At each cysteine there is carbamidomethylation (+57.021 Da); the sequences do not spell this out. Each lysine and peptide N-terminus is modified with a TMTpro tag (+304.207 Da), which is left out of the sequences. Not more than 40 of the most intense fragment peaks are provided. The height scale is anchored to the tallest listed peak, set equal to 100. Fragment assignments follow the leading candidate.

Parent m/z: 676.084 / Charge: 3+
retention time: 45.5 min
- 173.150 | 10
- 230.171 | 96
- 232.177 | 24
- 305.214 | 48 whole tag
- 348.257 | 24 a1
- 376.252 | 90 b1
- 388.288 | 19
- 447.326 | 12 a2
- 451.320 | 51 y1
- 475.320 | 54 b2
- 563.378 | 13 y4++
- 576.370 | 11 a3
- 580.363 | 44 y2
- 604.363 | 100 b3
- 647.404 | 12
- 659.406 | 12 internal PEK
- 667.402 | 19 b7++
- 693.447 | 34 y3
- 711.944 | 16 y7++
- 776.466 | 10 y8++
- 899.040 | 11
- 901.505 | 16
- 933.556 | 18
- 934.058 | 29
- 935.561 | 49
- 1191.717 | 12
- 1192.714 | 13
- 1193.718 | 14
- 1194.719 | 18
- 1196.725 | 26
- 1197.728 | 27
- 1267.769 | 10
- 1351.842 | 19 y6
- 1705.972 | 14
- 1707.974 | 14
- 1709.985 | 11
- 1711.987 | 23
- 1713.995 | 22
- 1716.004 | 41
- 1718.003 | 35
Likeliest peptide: AVEAPEKIEK
Confidence: 99%
Other possibilities: none
Monoisotopic mass: 2025.2292 Da
Intensity explained: 50%
Cleavages seen: 8 of 9
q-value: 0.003
Cleavage: one end was not made by the enzyme

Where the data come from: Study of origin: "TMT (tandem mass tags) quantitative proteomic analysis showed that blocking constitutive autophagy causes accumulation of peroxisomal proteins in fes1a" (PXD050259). Species of origin: Arabidopsis thaliana. The sample: material: seedlings; medium: MS solid medium. enzyme=trypsin. Which instrument and fragmentation? Q Exactive HF and HCD.